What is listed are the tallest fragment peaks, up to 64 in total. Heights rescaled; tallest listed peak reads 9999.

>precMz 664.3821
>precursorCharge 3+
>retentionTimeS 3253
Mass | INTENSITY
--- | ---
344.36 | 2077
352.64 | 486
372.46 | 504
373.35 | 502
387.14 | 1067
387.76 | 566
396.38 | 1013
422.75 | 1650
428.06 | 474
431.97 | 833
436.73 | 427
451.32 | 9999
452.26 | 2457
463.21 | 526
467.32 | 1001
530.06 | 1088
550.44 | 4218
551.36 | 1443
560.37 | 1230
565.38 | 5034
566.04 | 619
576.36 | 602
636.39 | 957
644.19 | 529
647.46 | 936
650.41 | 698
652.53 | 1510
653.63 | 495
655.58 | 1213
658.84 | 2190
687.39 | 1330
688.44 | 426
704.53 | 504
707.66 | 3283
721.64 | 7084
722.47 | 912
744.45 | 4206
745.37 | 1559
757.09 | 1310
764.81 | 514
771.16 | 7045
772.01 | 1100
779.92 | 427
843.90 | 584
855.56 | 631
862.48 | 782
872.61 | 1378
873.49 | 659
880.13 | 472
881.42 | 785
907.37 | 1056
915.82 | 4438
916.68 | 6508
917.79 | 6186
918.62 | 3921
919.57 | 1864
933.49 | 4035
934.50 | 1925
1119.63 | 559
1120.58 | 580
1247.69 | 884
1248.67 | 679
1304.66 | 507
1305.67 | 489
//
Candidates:
- [TMTpro]-SALQSAAWQGHVK[TMTpro] (0.99)
Formula: C77[13C]14H145N21[15N]4O24
Calculated mass: 1990.1245 Da
Cleavages seen: 11 of 12
Measured neutral mass: 1990.124 Da
Residues whose order the peaks leave open: S1-A2
Ions assigned:
* 451.32 = y1 +K[TMTpro]
* 550.44 = y2 +V
* 687.39 = y3 +H
* 344.36 = y3++
* 744.45 = y4 +G
* 872.61 = y5 +Q
* 436.73 = y5++
* 530.06 = y6++ +W
* 565.38 = y7++ +A
* 764.81 = y11++
* 463.21 = b2 +[TMTpro]-SA
* 576.36 = b3 +L
* 704.53 = b4 +Q
* 396.38 = b5++ +S
* 862.48 = b6 +A
* 431.97 = b6++
* 933.49 = b7 +A
* 467.32 = b7++
* 1119.63 = b8 +W
* 560.37 = b8++
* 1247.69 = b9 +Q
* 1304.66 = b10 +G
* 721.64 = b11++ +H
* 771.16 = b12++ +V
* 855.56 = y5-NH3
* 422.75 = b6-H2O++
* 452.26 = y1 M+1
* 551.36 = y2 M+1
* 688.44 = y3 M+1
* 745.37 = y4 M+1
* 873.49 = y5 M+1
* 934.50 = b7 M+1
* 1248.67 = b9 M+1
* 1305.67 = b10 M+1

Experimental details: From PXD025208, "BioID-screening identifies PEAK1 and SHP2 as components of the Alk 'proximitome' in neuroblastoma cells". The sample comes from Homo sapiens. Streptavidin pull-down of biotinylated proteins, on-bead LysC/trypsin digestion, TMTpro 16-plex labelling, high-pH reversed-phase fractionation into 5 fractions; nanoLC C18 on Orbitrap Fusion Lumos, SPS-MS3 reporter quantitation. Experimental condition: strain: neuroblastoma cell line expressing inducible ALK-BirA*; material: cells; extract: streptavidin pull-down of biotinylated proteins. The digest was prepared with trypsin. The spectra come from Orbitrap Fusion Lumos, and fragmentation was by CID. Fragment masses are of low resolution, good to about 0.5 m/z.